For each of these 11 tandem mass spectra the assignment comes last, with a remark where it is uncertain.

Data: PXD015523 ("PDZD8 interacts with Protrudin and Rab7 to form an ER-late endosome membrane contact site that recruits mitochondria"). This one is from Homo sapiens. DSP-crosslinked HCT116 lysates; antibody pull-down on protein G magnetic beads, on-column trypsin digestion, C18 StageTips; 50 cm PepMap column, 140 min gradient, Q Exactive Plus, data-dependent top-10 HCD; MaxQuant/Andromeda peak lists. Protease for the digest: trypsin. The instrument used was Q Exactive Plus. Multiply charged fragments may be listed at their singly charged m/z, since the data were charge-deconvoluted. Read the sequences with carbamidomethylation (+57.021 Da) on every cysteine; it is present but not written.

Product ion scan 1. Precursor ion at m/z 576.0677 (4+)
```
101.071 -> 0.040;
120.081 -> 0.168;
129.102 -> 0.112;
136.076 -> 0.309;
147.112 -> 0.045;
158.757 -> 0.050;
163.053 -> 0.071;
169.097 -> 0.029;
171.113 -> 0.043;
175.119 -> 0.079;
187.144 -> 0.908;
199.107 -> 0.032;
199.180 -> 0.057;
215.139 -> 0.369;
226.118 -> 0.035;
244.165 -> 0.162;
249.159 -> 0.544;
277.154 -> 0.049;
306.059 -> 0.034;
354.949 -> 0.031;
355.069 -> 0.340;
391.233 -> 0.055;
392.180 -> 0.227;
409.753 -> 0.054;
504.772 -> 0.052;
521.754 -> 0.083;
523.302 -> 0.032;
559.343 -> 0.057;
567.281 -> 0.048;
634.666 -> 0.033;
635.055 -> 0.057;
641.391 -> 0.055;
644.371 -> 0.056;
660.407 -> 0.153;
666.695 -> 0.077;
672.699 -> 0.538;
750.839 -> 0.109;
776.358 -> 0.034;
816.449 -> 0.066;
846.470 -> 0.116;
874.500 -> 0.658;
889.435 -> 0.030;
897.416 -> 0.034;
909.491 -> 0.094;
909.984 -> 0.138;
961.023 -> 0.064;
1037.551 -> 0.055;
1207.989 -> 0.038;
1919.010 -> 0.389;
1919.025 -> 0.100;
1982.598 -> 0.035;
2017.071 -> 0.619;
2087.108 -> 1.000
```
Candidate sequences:
1) TLAPTWEELSKKEFPGLAGVK	high
Error: +0.0 ppm | Species: Homo sapiens | Precursor neutral mass: 2300.242 Da
Assignments:
  120.081 imm. F
  129.102 y1-H2O
  147.112 y1
  169.097 AP internal
  171.113 GL internal
  187.144 a2
  199.107 PT internal
  215.139 b2
  244.165 y5++
  504.772 y18++++
  523.302 y10++
  641.391 y7
  672.699 y18+++
  816.449 y15++
  909.491 y16++
  1919.025 y17
  2087.108 y19

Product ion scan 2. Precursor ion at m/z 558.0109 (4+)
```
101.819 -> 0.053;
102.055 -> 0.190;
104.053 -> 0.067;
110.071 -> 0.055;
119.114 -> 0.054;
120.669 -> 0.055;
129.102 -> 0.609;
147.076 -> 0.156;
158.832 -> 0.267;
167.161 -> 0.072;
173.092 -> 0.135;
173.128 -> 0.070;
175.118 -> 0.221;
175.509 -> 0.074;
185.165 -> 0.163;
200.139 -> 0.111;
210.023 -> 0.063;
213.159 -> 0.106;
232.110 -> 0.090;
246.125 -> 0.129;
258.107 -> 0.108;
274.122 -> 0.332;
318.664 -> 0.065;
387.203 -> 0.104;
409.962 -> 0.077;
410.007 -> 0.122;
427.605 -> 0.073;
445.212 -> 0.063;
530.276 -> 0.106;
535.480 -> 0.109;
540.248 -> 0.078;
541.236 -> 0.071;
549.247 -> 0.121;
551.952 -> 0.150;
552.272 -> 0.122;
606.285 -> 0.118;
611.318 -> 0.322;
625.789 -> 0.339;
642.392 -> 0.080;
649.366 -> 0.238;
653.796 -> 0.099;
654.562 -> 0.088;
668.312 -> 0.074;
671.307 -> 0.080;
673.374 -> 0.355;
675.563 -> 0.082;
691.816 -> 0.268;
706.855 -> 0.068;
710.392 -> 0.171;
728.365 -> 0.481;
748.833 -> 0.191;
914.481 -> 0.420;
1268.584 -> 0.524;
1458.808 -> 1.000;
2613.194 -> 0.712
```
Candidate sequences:
1) AKIDMSSNNGCMRDPTLYR	high
Error: +0.4 ppm | Species: Homo sapiens | Precursor neutral mass: 2228.014 Da
Assignments:
  104.053 imm. M
  175.118 y1
  200.139 b2
  540.248 y18++++
  606.285 y9++
  625.789 y10-H2O++
  649.366 y5
  691.816 y11++
  748.833 y12++
  1268.584 y10

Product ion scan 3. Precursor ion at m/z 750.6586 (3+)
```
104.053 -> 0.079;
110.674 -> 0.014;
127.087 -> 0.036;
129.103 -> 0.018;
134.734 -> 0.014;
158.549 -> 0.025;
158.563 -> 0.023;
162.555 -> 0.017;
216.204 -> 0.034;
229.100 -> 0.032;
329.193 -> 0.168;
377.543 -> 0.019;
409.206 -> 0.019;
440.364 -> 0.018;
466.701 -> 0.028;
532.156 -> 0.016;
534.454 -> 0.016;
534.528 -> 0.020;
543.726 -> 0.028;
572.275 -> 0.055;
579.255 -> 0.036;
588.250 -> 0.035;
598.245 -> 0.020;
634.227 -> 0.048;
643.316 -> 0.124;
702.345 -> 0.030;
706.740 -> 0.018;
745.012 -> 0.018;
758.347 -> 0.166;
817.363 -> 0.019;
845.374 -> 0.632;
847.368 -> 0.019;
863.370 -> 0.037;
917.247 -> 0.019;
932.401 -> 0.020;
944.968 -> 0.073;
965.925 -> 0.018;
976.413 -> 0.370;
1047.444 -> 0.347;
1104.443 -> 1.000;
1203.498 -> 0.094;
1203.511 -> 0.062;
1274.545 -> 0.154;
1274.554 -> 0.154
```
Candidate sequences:
1) SSRLEEDDGDVAMSDAQDGPR	very high
Error: +1.7 ppm | Species: Homo sapiens | Precursor neutral mass: 2248.954 Da
Assignments:
  104.053 imm. M
  329.193 y3
  466.701 b8++
  543.726 b10-H2O++
  572.275 y5
  643.316 y6
  702.345 b6
  758.347 y7
  817.363 b7
  845.374 y8
  932.401 b8
  976.413 y9
  1047.444 y10
  1104.443 b10
  1203.511 b11
  1274.554 b12

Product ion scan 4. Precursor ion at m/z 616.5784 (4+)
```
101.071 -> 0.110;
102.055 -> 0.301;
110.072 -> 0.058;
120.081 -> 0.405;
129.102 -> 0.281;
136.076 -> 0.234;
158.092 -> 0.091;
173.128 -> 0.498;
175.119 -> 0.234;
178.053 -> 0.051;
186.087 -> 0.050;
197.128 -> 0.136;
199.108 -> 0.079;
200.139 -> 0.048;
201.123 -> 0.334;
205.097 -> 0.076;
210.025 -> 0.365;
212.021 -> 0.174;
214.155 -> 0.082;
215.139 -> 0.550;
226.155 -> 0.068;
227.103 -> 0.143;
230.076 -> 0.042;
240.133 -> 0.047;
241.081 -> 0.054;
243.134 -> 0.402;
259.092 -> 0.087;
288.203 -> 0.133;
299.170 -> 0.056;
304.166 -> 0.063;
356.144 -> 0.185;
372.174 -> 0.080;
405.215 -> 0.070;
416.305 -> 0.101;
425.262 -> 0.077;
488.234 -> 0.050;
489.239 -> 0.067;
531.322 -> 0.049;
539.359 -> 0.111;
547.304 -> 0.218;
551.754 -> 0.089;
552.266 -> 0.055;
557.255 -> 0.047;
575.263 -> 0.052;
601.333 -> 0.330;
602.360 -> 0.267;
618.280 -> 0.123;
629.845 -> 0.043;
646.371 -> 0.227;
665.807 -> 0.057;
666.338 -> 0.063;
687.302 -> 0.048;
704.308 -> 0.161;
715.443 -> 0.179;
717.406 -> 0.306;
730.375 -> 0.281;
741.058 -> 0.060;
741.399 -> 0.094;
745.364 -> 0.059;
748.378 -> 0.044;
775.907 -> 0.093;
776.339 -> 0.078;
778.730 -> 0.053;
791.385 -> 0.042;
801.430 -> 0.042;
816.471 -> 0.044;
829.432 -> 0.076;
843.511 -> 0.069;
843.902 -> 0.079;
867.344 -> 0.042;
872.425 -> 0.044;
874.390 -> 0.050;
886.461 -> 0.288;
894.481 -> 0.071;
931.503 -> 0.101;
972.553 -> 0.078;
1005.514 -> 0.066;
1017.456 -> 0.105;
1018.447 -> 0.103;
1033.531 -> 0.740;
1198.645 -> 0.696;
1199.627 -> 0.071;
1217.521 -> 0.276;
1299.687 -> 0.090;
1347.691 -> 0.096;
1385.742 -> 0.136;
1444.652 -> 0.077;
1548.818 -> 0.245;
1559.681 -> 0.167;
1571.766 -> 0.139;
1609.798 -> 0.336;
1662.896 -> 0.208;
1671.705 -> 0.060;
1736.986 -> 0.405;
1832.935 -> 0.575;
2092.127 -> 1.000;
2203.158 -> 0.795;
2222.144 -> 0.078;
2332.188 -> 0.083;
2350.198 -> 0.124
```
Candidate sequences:
1) LEEPEEPKVLTPEEQLADKLR	very high
Error: -2.4 ppm | Species: Homo sapiens | Precursor neutral mass: 2462.284 Da
Assignments:
  101.071 imm. Q
  102.055 imm. E
  158.092 y1-NH3
  175.119 y1
  200.139 y3-NH3++
  215.139 a2
  243.134 b2
  288.203 y2
  356.144 EEP internal
  372.174 b3
  416.305 y3
  531.322 y4
  602.360 y5
  715.443 y6
  741.058 y19+++
  741.399 y19+++ M+1
  843.511 y7
  972.553 y8
  1033.531 b9-H2O
  1198.645 y10
  1299.687 y11
  1736.986 y15
  2092.127 y18
  2203.158 y19-H2O
  2332.188 y20-H2O
  2350.198 y20

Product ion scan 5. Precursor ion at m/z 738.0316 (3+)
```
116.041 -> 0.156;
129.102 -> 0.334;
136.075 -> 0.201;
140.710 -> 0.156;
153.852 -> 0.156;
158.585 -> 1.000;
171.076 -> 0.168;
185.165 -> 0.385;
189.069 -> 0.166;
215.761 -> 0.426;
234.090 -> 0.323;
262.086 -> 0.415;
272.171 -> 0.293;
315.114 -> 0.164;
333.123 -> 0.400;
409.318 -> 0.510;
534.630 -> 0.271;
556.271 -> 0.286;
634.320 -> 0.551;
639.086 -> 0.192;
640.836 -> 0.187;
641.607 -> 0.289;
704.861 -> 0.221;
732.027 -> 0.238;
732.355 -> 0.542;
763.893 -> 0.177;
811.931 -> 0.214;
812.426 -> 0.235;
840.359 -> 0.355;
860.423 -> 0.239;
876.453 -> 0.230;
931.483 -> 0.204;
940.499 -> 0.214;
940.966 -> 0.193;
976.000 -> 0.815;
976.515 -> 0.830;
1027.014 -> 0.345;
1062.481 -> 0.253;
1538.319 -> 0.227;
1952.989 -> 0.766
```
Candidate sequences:
1) CTAEQTLQSDFLKDVELSK	high
Error: +0.0 ppm | Species: Homo sapiens | Precursor neutral mass: 2211.073 Da
Assignments:
  129.102 y1-H2O
  234.090 a2
  262.086 b2
  315.114 b3-H2O
  333.123 b3
  640.836 y11++
  704.861 y12++
  732.027 precursor-H2O+++
  732.355 precursor-NH3+++
  811.931 y14++
  812.426 y14++ M+1
  931.483 y16-H2O++
  940.499 y16++
  976.000 y17++

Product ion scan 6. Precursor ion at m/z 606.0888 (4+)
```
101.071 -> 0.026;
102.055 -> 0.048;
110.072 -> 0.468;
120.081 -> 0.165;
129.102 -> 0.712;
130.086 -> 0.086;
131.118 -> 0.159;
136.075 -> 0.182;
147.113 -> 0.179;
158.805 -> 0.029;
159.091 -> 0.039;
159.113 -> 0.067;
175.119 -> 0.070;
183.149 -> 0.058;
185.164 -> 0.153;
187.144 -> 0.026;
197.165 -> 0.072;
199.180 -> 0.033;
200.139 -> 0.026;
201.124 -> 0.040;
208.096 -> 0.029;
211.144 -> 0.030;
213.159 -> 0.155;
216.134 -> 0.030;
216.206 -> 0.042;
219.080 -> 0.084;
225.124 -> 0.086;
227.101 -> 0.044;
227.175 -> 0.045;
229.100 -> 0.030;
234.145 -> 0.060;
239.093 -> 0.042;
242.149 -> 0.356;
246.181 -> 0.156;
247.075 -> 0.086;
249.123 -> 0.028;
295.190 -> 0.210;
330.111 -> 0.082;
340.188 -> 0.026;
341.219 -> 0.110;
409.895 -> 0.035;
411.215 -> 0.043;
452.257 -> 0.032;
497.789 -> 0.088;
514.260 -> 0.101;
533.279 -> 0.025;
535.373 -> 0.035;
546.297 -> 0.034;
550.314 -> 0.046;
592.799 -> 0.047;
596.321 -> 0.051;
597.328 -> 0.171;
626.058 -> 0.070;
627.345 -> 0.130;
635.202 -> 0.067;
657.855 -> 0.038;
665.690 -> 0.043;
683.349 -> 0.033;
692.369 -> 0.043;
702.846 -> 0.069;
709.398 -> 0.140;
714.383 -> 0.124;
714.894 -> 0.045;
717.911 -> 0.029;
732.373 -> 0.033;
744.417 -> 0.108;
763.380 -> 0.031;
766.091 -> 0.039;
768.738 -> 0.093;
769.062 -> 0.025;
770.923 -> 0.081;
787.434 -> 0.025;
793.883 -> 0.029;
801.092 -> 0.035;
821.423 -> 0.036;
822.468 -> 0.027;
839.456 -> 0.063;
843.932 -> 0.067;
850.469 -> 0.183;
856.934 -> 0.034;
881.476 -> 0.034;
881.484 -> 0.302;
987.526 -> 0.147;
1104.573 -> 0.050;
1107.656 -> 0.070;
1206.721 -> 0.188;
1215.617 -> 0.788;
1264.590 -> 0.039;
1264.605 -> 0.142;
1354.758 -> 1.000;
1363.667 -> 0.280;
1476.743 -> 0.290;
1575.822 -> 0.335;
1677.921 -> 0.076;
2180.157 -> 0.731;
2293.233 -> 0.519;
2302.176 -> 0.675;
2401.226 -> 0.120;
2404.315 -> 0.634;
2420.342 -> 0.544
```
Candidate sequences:
1) KLSVSTQHILVPMHFNLELSK	very high
Error: +0.5 ppm | Species: Homo sapiens | Precursor neutral mass: 2420.326 Da
Assignments:
  101.071 imm. Q
  102.055 imm. E
  110.072 imm. H
  120.081 imm. F
  129.102 y1-H2O
  130.086 y1-NH3
  147.113 y1
  216.134 y2-H2O
  234.145 y2
  497.789 b9++
  657.855 y11++
  692.369 b18+++
  709.398 b13-NH3++
  714.383 y12++
  717.911 b13++
  744.417 b7
  770.923 y13++
  839.456 y14++
  850.469 y7
  881.484 b8
  987.526 y8
  1107.656 b10
  1206.721 b11
  1215.617 y10
  1677.921 y14
  2180.157 y19
  2293.233 y20

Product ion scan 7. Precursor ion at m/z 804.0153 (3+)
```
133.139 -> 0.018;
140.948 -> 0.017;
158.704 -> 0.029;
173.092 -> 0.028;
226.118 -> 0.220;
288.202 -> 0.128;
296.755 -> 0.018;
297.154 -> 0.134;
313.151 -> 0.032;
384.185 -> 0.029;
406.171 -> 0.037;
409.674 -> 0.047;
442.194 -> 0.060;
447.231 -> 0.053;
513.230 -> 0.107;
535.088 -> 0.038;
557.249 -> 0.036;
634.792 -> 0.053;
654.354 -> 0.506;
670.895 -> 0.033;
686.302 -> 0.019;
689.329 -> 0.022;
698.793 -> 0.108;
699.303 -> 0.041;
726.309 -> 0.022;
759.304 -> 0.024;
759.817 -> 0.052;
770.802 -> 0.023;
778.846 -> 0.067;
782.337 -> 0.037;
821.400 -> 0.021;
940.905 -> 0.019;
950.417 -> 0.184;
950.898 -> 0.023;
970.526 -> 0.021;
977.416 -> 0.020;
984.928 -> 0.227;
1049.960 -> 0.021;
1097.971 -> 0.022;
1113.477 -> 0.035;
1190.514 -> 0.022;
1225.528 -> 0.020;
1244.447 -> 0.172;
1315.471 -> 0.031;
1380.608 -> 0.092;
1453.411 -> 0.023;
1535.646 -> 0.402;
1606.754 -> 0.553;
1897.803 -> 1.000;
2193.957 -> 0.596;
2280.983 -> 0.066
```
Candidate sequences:
1) [Acetyl]-SSPQAPEDGQGCGDRGDPPGDLR	high
Error: -0.4 ppm | Species: Homo sapiens | Precursor neutral mass: 2409.024 Da
Assignments:
  226.118 PQ internal
  288.202 y2
  297.154 PQA internal
  313.151 SPQ internal
  384.185 SPQA internal
  442.194 b4
  513.230 b5
  654.354 y6
  686.302 y13++
  778.846 y15++
  984.928 y19++
  1897.803 y18
  2193.957 y21
  2280.983 y22

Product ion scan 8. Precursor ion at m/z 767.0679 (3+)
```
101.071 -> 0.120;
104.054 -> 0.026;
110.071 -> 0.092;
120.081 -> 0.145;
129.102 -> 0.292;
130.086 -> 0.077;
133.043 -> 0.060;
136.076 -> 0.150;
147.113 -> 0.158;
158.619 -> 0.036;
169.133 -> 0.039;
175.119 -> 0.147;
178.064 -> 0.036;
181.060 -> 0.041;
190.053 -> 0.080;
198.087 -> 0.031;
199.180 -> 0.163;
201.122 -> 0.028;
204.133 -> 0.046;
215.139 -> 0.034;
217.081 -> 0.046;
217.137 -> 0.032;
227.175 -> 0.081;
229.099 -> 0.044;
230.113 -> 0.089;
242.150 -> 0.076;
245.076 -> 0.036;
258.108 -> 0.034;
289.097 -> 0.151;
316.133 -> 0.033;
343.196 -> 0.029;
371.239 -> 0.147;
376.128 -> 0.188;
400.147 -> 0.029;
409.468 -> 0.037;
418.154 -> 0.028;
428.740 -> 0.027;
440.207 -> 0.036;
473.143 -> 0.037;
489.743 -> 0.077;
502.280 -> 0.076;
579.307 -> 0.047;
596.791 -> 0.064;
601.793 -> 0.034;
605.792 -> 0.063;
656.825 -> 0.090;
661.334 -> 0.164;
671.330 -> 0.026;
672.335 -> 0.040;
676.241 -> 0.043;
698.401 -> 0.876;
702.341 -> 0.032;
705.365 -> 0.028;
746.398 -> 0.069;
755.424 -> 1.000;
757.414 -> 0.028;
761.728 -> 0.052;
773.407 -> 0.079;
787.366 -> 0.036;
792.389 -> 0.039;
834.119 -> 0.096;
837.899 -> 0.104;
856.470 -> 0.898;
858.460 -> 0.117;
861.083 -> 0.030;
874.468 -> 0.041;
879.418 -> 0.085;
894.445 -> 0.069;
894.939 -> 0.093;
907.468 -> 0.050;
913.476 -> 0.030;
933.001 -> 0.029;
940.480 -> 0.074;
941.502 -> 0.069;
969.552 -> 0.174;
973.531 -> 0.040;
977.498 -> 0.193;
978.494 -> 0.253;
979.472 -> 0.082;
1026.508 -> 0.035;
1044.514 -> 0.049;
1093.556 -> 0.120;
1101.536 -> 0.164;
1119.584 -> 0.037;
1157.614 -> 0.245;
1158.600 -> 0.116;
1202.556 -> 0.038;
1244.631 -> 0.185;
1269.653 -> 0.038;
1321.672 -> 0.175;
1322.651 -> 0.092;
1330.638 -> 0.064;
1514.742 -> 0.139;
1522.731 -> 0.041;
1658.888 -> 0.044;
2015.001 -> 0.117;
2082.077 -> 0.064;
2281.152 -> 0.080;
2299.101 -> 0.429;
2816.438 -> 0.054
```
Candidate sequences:
1) GDSSAEELKLATQLTGPVMPVR	very high
Error: -3.1 ppm | Species: Homo sapiens | Precursor neutral mass: 2298.182 Da
Assignments:
  101.071 imm. Q
  104.054 imm. M
  175.119 y1
  343.196 TQL internal
  371.239 y3
  400.147 b5-H2O
  418.154 b5
  428.740 y8++
  502.280 y4
  601.793 b12++
  656.825 b13-H2O++
  676.241 b7
  698.401 y6
  755.424 y7
  792.389 b16-H2O++
  856.470 y8
  933.001 y17-NH3++
  969.552 y9
  1101.536 b11
  1330.638 b13

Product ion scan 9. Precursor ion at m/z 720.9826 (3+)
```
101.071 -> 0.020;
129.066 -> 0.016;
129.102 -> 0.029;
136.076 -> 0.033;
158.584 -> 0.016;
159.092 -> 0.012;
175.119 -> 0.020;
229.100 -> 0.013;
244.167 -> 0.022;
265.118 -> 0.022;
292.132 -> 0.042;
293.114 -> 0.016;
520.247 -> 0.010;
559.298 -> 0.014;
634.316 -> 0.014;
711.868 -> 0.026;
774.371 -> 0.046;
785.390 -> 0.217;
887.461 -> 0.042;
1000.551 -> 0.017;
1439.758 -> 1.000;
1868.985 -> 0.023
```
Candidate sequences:
1) SGNWESSEGWGAQPEGAGAQR	low
Precursor neutral mass: 2159.926 Da
Assignments:
  101.071 imm. Q
  159.092 imm. W
  175.119 y1
  559.298 y6
  785.390 y8

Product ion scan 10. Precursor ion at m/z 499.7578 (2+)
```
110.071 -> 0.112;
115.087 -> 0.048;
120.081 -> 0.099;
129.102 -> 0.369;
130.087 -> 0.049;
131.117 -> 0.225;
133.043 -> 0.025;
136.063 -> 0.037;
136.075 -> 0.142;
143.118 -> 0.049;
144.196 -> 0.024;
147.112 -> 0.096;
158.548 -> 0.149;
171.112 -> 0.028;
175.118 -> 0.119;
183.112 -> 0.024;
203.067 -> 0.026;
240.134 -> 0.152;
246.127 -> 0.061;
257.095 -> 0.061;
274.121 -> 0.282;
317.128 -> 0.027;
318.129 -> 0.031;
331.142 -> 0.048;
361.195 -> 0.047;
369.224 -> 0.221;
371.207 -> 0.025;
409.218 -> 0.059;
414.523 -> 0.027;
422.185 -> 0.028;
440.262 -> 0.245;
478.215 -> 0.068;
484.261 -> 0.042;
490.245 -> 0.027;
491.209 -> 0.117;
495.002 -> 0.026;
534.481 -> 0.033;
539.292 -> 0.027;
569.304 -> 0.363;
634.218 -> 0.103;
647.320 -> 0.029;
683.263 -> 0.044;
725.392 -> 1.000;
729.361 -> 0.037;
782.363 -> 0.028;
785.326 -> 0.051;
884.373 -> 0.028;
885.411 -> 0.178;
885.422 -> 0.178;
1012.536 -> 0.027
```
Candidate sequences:
1) LCGVEAPPR	very high
Error: -0.5 ppm | Species: Homo sapiens | Precursor neutral mass: 997.501 Da
Assignments:
  133.043 imm. C(cam)
  175.118 y1
  246.127 a2
  274.121 b2
  317.128 CGV internal
  331.142 b3
  369.224 y3
  440.262 y4
  569.304 y5
  725.392 y7
  885.422 y8

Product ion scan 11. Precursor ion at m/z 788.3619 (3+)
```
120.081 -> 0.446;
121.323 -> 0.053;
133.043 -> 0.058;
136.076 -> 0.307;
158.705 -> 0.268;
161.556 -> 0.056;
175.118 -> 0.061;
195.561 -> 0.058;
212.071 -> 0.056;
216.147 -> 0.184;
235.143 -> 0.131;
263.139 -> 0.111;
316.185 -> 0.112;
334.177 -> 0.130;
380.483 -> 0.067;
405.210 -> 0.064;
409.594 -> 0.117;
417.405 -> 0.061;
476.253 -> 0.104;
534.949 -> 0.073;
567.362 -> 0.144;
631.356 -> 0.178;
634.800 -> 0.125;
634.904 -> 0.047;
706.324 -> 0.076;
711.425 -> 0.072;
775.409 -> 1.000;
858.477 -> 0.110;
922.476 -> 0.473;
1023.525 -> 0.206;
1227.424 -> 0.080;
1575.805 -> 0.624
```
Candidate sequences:
1) VYAAATEDMDCLTFGSPVLM[Oxidation]R	high
Error: -0.2 ppm | Species: Homo sapiens | Precursor neutral mass: 2362.064 Da
Assignments:
  120.081 imm. F
  133.043 imm. C(cam)
  136.076 imm. Y
  175.118 y1
  235.143 a2
  263.139 b2
  316.185 y5++
  334.177 b3
  405.210 b4
  476.253 b5
  567.362 y5-CH4SO
  631.356 y5
  775.409 y7
  858.477 y8-CH4SO
  922.476 y8
  1023.525 y9